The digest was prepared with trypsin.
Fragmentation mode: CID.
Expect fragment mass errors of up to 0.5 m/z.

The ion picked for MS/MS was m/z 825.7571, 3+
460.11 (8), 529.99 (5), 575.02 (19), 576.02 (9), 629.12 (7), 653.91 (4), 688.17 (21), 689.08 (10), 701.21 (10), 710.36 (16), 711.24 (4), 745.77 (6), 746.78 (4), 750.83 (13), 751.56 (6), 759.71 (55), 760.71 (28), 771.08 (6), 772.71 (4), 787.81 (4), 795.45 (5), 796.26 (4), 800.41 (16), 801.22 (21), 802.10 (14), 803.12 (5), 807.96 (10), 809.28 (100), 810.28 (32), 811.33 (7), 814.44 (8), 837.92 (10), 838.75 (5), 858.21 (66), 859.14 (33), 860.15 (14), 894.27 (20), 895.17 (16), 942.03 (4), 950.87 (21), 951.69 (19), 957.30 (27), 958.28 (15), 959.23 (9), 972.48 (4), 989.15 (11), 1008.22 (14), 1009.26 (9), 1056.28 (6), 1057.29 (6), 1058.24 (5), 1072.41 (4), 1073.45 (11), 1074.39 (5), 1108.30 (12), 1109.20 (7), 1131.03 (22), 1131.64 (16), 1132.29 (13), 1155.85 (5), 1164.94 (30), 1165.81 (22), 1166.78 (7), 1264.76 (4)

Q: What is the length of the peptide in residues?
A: The peptide has 23 residues.

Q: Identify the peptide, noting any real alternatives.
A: EAM[Oxidation]DKGELVSDDLVVGIIDEALK, probability 99%

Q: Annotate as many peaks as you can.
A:
  460.11 y4
  575.02 y5
  576.02 y5 M+1
  688.17 y6
  689.08 y6 M+1
  701.21 b13-H2O^2
  710.36 b13^2
  750.83 b14-H2O^2
  759.71 b14^2
  800.41 b15-H2O^2
  801.22 y7
  802.10 y7 M+1
  809.28 b15^2
  837.92 b16^2
  858.21 y8
  859.14 y8 M+1
  894.27 b17^2
  950.87 b18^2
  957.30 y9
  958.28 y9 M+1
  989.15 b9
  1008.22 b19^2
  1108.30 b21^2
  1155.85 b22-H2O^2

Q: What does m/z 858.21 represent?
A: m/z 858.21 = y8; the last 8 residues (GIIDEALK), charge 1+.

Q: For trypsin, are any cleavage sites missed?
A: The count is 1, after K5.

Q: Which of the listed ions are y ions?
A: y4, y5, y6, y7, y8 and y9.